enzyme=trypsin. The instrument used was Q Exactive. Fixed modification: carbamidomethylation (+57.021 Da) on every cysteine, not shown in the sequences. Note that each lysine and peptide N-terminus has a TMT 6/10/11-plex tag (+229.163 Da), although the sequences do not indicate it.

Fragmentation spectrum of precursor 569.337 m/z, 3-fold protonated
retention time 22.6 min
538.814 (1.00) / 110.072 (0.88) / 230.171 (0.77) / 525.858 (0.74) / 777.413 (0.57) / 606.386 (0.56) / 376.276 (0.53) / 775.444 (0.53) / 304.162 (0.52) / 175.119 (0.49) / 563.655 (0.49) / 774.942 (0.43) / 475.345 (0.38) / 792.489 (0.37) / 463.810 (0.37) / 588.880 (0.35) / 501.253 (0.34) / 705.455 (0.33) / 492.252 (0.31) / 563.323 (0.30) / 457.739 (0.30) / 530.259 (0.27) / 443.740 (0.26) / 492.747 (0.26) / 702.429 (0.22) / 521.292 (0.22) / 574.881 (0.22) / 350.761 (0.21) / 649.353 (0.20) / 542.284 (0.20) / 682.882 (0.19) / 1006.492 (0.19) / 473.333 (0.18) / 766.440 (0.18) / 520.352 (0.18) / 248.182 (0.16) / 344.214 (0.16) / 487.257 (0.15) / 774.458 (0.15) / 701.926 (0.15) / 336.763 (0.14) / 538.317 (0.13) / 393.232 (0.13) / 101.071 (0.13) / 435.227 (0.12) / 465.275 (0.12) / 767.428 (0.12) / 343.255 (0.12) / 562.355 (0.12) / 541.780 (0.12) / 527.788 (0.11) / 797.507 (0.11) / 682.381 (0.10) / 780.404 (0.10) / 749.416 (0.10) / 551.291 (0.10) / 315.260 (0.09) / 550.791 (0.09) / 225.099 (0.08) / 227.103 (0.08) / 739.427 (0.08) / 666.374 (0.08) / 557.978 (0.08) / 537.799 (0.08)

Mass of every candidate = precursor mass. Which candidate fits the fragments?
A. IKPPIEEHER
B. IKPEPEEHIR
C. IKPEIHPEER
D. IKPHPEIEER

The answer is C. Matching the b and y ions to the spectrum gives 8 for A, 8 for B, 13 for C and 8 for D.

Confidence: near certain, 99%
Assignments:
y1: 175.119
y2: 304.162
y4: 530.259
y6: 780.404
y8: 1006.492
y9 2+: 682.381
b1: 343.255
b2 2+: 350.761
b4 2+: 463.810
b5 2+: 520.352
b6 2+: 588.880
b8 2+: 701.926
b9 2+: 766.440
a1: 315.260
precursor-NH3 3+: 563.655
imm. H: 110.072
intact tag: 230.171
b8 2+ M+1: 702.429
Further peaks fit a co-eluting peptide: YQQQHSVMVK, 3+, precursor 569.32. Ions: y1 376.276, y2 475.345, b2 521.292, y3 606.386, b3 649.353, y4 705.455, b4 777.413, y5 792.489